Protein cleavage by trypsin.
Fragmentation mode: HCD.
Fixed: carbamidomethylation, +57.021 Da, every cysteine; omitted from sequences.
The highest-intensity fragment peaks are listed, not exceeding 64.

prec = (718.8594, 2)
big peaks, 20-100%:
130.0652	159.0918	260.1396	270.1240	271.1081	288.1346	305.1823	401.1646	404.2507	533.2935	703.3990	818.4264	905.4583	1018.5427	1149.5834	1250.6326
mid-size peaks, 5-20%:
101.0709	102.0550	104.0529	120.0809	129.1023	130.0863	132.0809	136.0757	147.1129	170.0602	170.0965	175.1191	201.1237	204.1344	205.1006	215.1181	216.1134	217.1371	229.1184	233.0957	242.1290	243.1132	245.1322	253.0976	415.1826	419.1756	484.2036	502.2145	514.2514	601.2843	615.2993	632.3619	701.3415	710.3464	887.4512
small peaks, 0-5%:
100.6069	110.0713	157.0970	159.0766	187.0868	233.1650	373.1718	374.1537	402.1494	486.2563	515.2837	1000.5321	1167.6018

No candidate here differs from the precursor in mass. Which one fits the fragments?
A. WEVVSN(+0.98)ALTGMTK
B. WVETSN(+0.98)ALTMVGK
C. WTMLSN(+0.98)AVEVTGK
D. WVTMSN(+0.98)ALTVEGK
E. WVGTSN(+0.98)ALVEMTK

Option C, WTMLSN(+0.98)AVEVTGK. Count of matched b and y ions: 2 for A, 3 for B, 14 for C, 4 for D and 2 for E.

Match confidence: firm
Fragment assignments:
* 905.4583 = y9
* 159.0918 = W immonium
* 270.1240 = b2-H2O
* 1149.5834 = y11
* 1018.5427 = y10
* 288.1346 = b2
* 818.4264 = y8
* 305.1823 = y3
* 401.1646 = b3-H2O
* 703.3990 = y7
* 533.2935 = y5
* 404.2507 = y4
* 260.1396 = a2
* 1250.6326 = y12
* 632.3619 = y6
* 129.1023 = y1-H2O
* 217.1371 = internal ML-CO
* 204.1344 = y2
* 147.1129 = y1
* 104.0529 = M immonium
* 233.0957 = internal TM
* 710.3464 = parent-NH3²⁺
* 201.1237 = internal LS
* 419.1756 = b3
* 887.4512 = y9-H2O
* 601.2843 = b5-H2O
* 245.1322 = internal ML
* 415.1826 = internal N(+0.98)AVE
* 130.0863 = y1-NH3
* 205.1006 = internal TM-CO
* 229.1184 = internal VE
* 102.0550 = E immonium
* 514.2514 = b4-H2O
* 515.2837 = y5-H2O
* 159.0766 = internal TG
* 373.1718 = internal SN(+0.98)AV
* 1000.5321 = y10-H2O